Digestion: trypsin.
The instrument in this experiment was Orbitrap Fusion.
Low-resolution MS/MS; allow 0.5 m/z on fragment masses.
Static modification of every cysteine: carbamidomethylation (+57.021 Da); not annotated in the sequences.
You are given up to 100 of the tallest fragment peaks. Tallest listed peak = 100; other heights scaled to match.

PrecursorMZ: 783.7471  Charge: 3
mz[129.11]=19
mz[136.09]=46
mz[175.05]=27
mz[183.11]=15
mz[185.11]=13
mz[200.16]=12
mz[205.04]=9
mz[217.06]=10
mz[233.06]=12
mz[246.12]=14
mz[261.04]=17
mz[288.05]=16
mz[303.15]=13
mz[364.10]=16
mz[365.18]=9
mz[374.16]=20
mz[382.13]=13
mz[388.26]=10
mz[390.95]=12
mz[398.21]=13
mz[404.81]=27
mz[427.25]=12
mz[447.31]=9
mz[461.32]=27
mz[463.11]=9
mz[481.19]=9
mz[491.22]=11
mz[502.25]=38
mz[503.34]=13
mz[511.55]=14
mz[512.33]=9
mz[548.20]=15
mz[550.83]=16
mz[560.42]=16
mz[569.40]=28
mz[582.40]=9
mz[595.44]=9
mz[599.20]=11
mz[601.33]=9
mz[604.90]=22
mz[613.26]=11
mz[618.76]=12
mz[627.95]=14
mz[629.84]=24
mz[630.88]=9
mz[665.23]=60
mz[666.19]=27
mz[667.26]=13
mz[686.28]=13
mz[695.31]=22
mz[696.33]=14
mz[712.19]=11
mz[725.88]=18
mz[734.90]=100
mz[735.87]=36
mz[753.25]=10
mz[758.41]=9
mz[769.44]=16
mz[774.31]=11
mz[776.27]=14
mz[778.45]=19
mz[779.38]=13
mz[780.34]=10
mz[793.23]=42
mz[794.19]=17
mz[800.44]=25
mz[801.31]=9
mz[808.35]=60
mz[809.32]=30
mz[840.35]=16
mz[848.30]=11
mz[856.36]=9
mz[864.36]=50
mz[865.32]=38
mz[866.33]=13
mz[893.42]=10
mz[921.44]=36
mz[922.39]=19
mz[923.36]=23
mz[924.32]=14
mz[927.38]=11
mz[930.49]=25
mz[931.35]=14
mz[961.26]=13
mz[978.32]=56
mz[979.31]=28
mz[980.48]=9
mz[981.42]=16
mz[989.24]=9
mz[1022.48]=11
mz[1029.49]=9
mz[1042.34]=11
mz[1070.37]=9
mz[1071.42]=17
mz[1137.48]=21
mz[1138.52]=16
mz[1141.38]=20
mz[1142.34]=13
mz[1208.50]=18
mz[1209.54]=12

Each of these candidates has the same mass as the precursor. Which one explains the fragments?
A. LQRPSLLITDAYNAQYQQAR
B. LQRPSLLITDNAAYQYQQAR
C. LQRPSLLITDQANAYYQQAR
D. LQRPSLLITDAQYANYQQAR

The answer is A. Matched b and y fragment ions: 25 for A, 19 for B, 18 for C and 21 for D.

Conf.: 0.99
Peaks accounted for: 136.09 -> imm(Y); 175.05 -> y1; 246.12 -> y2; 374.16 -> y3; 398.21 -> b3; 404.81 -> b7(2+); 461.32 -> b8(2+); 502.25 -> y4; 503.34 -> y4 isotope; 569.40 -> b10(2+); 604.90 -> b11(2+); 665.23 -> y5; 666.19 -> y5 isotope; 686.28 -> b12(2+); 695.31 -> b6; 776.27 -> y6-NH3; 793.23 -> y6; 794.19 -> y6 isotope; 808.35 -> b7; 809.32 -> b7 isotope; 864.36 -> y7; 921.44 -> b8; 922.39 -> b8 isotope; 978.32 -> y8; 979.31 -> y8 isotope; 1022.48 -> b9; 1137.48 -> b10; 1138.52 -> b10 isotope; 1141.38 -> y9; 1142.34 -> y9 isotope; 1208.50 -> b11; 1209.54 -> b11 isotope